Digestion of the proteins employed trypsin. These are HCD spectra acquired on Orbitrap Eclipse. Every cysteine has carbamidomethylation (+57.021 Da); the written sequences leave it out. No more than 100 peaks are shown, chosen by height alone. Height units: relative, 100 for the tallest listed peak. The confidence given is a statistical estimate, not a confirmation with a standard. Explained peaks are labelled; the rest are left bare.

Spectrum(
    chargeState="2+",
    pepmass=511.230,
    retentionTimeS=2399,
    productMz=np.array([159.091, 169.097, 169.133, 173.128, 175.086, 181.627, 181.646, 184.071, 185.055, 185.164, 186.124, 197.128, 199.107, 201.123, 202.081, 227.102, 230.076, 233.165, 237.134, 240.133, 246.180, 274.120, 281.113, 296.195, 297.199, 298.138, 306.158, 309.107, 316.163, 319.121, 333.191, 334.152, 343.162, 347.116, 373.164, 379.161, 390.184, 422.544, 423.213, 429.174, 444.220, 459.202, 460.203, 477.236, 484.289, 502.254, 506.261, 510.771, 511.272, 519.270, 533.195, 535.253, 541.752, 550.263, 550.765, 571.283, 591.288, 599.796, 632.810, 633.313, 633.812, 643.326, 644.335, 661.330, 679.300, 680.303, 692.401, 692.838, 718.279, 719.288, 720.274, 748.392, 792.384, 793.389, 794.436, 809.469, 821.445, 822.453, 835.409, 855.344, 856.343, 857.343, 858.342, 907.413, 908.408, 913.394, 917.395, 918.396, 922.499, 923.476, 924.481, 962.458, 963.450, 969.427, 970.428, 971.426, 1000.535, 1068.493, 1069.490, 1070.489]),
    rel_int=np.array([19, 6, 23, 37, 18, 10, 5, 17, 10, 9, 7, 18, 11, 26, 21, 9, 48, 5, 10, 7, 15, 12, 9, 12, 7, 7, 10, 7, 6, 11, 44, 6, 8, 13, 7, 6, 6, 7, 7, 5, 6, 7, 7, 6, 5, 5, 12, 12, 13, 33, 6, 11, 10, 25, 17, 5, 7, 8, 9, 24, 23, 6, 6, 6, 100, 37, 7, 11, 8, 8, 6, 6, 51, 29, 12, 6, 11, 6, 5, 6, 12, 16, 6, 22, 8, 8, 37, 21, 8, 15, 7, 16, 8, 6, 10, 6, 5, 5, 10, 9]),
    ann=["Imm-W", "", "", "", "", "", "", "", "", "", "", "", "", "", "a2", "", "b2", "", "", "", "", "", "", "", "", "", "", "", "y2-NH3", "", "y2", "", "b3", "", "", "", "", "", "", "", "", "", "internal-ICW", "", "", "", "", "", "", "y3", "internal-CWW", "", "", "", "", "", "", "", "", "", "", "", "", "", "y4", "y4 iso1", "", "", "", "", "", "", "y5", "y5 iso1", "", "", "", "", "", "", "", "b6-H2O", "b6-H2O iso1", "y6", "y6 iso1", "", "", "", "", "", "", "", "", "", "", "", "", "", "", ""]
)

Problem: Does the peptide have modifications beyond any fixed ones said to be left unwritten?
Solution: No, none to report.

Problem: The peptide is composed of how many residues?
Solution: It has 7 residues.

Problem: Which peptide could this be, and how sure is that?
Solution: NDICWWK [high]

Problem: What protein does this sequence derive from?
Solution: Vacuolar amino acid transporter 7 (AVT7, P40501), residues 177 to 183.

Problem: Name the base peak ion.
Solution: Ion: y4. m/z: 679.300. Corresponds to the last 4 residues (CWWK), charge 1+.